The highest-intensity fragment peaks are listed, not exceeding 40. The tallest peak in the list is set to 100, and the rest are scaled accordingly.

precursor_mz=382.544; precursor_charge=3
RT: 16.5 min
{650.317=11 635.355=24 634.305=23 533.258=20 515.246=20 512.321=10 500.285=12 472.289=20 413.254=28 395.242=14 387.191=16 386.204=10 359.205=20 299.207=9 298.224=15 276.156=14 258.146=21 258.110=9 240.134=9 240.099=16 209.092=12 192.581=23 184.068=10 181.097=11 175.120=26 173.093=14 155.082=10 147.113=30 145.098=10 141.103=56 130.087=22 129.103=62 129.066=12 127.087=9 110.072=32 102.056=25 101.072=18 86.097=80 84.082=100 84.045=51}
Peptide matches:
- (cam)-KLNVTEQEK (65%)
Observed mass: 1144.610 Da
What each peak is:
{650.317=11(unassigned) 635.355=24(unassigned) 634.305=23(y5) 533.258=20(y4) 515.246=20(y4-H2O) 512.321=10(b4) 500.285=12(unassigned) 472.289=20(unassigned) 413.254=28(b3) 395.242=14(b3-H2O) 387.191=16(y3-NH3) 386.204=10(y3-H2O) 359.205=20(unassigned) 299.207=9(b2) 298.224=15(unassigned) 276.156=14(y2) 258.146=21(y2-H2O) 258.110=9(unassigned) 240.134=9(unassigned) 240.099=16(unassigned) 209.092=12(unassigned) 192.581=23(unassigned) 184.068=10(unassigned) 181.097=11(unassigned) 175.120=26(unassigned) 173.093=14(unassigned) 155.082=10(unassigned) 147.113=30(y1) 145.098=10(unassigned) 141.103=56(b2-H2O++) 130.087=22(y1-NH3) 129.103=62(y1-H2O) 129.066=12(unassigned) 127.087=9(unassigned) 110.072=32(unassigned) 102.056=25(imm E) 101.072=18(imm Q) 86.097=80(imm L/I) 84.082=100(imm K-NH3) 84.045=51(imm E-H2O)}

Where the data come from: Sample: Homo sapiens. Proteins were proteolysed with trypsin. The technique used to fragment the peptides was HCD.